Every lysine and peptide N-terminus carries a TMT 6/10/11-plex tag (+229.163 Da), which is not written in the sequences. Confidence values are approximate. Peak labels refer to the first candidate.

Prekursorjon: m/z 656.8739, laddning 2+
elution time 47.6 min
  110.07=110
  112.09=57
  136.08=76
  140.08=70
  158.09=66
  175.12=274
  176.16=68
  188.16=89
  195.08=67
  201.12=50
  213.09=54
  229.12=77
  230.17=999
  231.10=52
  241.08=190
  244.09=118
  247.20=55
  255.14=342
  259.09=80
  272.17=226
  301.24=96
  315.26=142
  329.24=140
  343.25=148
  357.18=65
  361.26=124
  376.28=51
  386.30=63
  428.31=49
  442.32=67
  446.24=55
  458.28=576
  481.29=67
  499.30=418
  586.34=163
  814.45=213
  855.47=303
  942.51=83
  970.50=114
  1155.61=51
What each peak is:
ion	m/z
y1	175.12
y2	272.17
y4	499.30
y7	855.47
y8	970.50
b1	343.25
b2	458.28
b3	586.34
b5	814.45
b6	942.51
y1-17	158.09
y2-17	255.14
y4-18	481.29
a1	315.26
internal LD-28	201.12
internal LD	229.12
internal N(+0.98)Q	244.09
internal N(+0.98)QL	357.18
immonium R-17	112.09
intact tag	230.17
Candidate: LN(+0.98)QLDQVPR (high)
Elemental formula: C54[13C]4H98N15[15N]O18
Mass error: -1.3 ppm
Bond coverage: 7 of 8
Protein: Cupin type-1 domain-containing protein (KIW84_032049, A0A9D4XTC5)
Residues the ladder does not order: L4-D5

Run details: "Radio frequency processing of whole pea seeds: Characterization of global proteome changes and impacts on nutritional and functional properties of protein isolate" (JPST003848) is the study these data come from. The specimen is from Lathyrus oleraceus subsp. oleraceus. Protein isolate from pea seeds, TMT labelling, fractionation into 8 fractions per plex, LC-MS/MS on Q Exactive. The sample: material: seed protein isolate. The protease used was trypsin. Instrument and fragmentation method: Q Exactive, HCD.